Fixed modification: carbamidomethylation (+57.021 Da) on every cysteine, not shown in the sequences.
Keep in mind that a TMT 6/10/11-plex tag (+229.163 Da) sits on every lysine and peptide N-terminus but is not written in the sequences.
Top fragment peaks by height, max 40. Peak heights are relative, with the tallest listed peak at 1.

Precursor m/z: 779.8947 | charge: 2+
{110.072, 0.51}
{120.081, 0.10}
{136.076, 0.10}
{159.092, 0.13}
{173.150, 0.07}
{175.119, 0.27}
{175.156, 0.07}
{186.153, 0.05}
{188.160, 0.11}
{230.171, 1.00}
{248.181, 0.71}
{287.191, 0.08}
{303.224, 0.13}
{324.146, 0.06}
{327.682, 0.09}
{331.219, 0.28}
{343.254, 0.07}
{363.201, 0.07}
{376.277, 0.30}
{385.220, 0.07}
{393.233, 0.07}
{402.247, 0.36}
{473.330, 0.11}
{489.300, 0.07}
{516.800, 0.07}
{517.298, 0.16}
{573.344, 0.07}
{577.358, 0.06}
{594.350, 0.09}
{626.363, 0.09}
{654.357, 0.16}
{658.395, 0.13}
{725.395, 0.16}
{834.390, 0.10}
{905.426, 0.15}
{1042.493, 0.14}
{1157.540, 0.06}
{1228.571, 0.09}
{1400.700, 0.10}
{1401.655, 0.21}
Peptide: TWHAWMDNIR
Confidence: 0.99
Mods: only the fixed ones
Matched intensity: 57%
Taxon: Homo sapiens
Order taken from the database: W5-D7, N8-I9
Marked peaks:
ion	m/z
intact tag	230.171
imm. H	110.072
y3	402.247
b1	331.219
y1	175.119
b3	654.357
b4	725.395
b2	517.298
y7	905.426
imm. W	159.092
a1	303.224
y6	834.390
a3	626.363
y9	1228.571
a2	489.300
y3-NH3	385.220
internal WH	324.146
b7	1157.540

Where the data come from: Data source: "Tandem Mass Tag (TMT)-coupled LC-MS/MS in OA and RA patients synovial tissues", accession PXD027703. organism=Homo sapiens. Synovial tissue lysed in SDT buffer (SDS, Tris, DTT), trypsin digestion, TMT labelling, high pH reversed-phase fractionation into fractions, LC-MS/MS on Q Exactive. Sample conditions: run type: fraction series; material: synovial tissue; mixed groups: rheumatoid arthritis pools and osteoarthritis pools; extract: high pH reversed-phase peptide fraction. The digest was prepared with trypsin. Instrument: Q Exactive, HCD.